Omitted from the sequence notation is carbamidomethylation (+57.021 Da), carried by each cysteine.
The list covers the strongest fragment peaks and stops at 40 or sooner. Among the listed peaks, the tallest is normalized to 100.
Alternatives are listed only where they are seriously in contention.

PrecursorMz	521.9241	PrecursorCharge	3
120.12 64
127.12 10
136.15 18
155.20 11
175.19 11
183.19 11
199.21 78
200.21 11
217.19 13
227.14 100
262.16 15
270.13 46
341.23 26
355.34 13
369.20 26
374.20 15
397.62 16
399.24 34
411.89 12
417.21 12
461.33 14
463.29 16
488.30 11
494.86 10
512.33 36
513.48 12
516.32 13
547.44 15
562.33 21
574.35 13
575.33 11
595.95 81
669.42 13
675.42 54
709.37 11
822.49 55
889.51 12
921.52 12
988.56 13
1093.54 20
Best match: [Delta:H(2)C(2)]-EAFPGDVFYLHSR - fairly confident
PTMs: an acetaldehyde adduct on the N-terminus; Calculated mass: 1562.7518 Da; Precursor error: -0.8 ppm; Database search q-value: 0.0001; Measured neutral mass: 1562.750 Da
Peak identities:
immonium F 120.12
immonium Y 136.15
y1 175.19
a2 199.21
b2 227.14
y2 262.16
b3 374.20
y10+++ 397.62
y3 399.24
y6++ 411.89
y7++ 461.33
y4 512.33
y4 M+1 513.48
precursor-H2O+++ 516.32
y9++ 547.44
b10-H2O++ 574.35
y10++ 595.95
y11++ 669.42
y5 675.42
y6 822.49
b8 889.51
y7 921.52
y9 1093.54

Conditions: The sample analysed here came from Salmonella phage SPN3US. Cells pelleted, boiled in SDS buffer, separated on 12% SDS-PAGE, each lane cut into six slices, reduced (TCEP), alkylated (iodoacetamide), trypsin digested in gel; HPLC-ESI-MS/MS on Orbitrap Fusion Lumos. Sample conditions: material: cells; medium: M9CA medium with glucose. The digestion used trypsin. MS/MS acquired on Orbitrap Fusion Lumos. Fragments were measured at unit resolution, so match them within 0.5 m/z.